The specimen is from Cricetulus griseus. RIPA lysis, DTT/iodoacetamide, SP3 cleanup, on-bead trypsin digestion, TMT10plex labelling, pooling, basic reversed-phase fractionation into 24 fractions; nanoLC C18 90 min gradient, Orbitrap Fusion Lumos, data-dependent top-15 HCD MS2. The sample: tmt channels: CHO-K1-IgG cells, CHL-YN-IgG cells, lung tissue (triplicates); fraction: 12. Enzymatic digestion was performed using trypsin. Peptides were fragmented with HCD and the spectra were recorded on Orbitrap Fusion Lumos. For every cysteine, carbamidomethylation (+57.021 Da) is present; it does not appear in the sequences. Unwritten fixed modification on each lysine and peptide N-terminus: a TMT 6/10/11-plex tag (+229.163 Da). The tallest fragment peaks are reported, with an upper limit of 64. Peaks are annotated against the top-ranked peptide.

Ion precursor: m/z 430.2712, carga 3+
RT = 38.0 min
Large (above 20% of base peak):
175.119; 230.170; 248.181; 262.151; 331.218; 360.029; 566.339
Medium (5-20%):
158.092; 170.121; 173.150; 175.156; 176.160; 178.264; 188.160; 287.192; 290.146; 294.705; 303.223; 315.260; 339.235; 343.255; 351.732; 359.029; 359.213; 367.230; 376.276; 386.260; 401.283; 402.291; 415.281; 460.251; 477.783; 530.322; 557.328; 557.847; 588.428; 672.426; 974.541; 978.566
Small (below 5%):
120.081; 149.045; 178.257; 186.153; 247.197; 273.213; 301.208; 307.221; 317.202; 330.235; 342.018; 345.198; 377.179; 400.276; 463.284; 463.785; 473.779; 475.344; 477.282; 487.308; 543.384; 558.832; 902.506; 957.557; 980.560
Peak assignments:
m/z 158.092: y1-NH3
m/z 175.119: y1
m/z 230.170: tag ion
m/z 290.146: y2
m/z 315.260: a1
m/z 343.255: b1
m/z 415.281: b3++
m/z 460.251: y4
m/z 473.779: y6++
m/z 557.847: b6++
Best match: IKEIGDR
Assignment confidence: good, 95%
Chemical formula: C51[13C]8H103N13[15N]2O16 | Precursor error: +0.1 ppm | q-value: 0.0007 | Precursor neutral mass: 1287.792 Da